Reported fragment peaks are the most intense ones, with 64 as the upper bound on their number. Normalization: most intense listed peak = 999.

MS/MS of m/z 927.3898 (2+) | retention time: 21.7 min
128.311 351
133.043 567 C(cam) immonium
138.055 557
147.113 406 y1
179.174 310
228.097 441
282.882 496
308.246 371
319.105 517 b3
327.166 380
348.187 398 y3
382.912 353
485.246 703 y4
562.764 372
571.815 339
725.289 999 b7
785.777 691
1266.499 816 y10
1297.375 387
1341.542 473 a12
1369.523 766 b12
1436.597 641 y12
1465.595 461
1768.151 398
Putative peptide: TGC(+57.02)VAVDQC(+57.02)PC(+57.02)VHNSK with a sodium ion in place of a proton (+21.982 Da) (unlocalised), probability 0.40
Measured neutral mass: 1852.765 Da

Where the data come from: This one is from Sparus aurata. Sample details: material: skin mucus; treatment: hypoxia. Digest: trypsin. Acquisition was done on Q Exactive.